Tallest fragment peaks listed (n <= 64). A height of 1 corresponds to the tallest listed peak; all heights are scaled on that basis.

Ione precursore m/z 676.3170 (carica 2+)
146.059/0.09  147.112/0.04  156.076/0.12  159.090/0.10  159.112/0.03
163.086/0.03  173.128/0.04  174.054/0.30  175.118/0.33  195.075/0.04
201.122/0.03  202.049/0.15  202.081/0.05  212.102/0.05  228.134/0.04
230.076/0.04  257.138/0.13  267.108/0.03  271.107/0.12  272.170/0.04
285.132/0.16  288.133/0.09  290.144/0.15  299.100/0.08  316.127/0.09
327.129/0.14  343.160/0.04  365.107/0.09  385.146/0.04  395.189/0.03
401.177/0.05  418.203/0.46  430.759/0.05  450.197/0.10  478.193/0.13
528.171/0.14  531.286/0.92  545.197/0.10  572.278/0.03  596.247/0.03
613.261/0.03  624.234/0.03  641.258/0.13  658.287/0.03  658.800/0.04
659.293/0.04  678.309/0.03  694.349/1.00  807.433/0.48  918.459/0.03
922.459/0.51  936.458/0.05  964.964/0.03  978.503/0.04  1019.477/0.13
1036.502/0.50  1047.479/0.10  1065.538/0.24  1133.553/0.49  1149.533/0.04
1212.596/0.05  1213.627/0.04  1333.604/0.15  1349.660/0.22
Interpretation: W(+31.99)PNDLYLQDR [fairly high, 90%]
Mods: dioxidation on W1; Molecular formula: C60H86N16O20; Error: -0.7 ppm; Backbone bonds with an ion: 9 of 9; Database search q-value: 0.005; Organism: Escherichia coli; Measured neutral mass: 1350.619 Da; Residues whose order the peaks leave open: none
Identified fragments:
159.090	imm(W)
175.118	y1
202.081	int(ND-CO)
212.102	int(PN)
230.076	int(ND)
288.133	a2
290.144	y2
316.127	b2
327.129	int(PND)
343.160	int(NDL)
401.177	y3-NH3
418.203	y3
528.171	b4-NH3
531.286	y4
545.197	b4
641.258	b5-NH3
658.287	b5
694.349	y5
807.433	y6
922.459	y7
1019.477	y8-NH3
1036.502	y8
1133.553	y9

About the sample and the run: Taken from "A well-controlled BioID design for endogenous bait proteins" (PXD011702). Sample origin: Homo sapiens. Experimental condition: strain: HCT116; material: cells; treatment: doxorubicin and biotin; dose: doxorubicin 1 µM; biotin 50 µM; time: 24 h; medium: McCoy's 5A with dialyzed FBS; extract: streptavidin enrichment of biotinylated proteins. The protease here was trypsin. The mass spectrometer used for acquisition was Q Exactive. Multiply charged fragments may be listed at their singly charged m/z, since the data were charge-deconvoluted.